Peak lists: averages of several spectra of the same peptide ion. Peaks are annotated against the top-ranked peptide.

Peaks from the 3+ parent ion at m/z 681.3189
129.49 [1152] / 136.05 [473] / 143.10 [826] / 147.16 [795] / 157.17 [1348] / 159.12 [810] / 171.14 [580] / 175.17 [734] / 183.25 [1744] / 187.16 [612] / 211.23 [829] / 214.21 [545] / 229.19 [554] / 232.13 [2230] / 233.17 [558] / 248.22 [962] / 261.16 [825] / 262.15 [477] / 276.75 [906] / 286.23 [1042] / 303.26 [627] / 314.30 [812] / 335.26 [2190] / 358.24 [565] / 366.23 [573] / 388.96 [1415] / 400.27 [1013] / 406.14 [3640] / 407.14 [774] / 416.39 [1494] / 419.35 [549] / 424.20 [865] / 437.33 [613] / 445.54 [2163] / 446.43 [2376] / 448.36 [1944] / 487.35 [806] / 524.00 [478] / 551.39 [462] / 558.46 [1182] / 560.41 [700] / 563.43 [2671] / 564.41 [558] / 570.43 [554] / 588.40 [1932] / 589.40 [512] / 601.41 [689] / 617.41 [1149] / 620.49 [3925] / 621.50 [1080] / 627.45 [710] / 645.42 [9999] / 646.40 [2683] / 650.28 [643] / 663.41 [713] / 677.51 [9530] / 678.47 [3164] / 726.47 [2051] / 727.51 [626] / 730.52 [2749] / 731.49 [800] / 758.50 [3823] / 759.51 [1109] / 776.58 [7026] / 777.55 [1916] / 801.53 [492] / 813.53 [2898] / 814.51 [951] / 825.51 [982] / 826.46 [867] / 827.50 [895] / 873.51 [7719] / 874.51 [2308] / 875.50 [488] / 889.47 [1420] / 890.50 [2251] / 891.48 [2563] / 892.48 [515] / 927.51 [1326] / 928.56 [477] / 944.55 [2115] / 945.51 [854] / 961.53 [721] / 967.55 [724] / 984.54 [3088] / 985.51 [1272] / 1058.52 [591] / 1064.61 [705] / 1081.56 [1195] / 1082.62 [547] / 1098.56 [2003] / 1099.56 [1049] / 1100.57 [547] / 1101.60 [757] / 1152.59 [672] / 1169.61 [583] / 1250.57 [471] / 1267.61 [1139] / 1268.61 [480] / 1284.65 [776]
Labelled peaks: y1 = 147.16 | y2 = 248.22 | y3 = 335.26 | y4 = 448.36 | y5 = 563.43 | y6 = 726.47 | y7 = 813.53 | y8 = 927.51 | y9 = 984.54 | y10 = 1098.56 | y11 = 1169.61 | y12 = 1284.65 | b2 = 214.21 | b4 = 400.27 | b5 = 487.35 | b6 = 588.40 | b7 = 645.42 | b8 = 758.50 | b9 = 873.51 | b9^2 = 437.33 | b10 = 944.55 | b11 = 1058.52 | b12^2 = 558.46 | y9-NH3 = 967.55 | y10-NH3 = 1081.56 | y11-NH3 = 1152.59 | y12-NH3 = 1267.61 | b6-H2O = 570.43 | b7-H2O = 627.45 | a6 = 560.41 | a7 = 617.41 | a8 = 730.52 | y5 isotope = 564.41 | b6 isotope = 589.40 | b7 isotope = 646.40 | y6 isotope = 727.51 | b8 isotope = 759.51 | y7 isotope = 814.51 | b9 isotope = 874.51 | y8 isotope = 928.56 | b10 isotope = 945.51 | y9 isotope = 985.51 | y10-NH3 isotope = 1082.62 | y10 isotope = 1099.56 | y12-NH3 isotope = 1268.61
Possible identities:
- RGGESTGIDANGNSYDLSTK (very strong)
Molecular formula: C82H132N26O35
Theoretical neutral mass: 2040.9348 Da
Explained intensity: 50%

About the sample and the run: Sampled organism(s): Zea mays. Note that fragmentation was by HCD. Expect fragment mass errors of up to 0.5 m/z.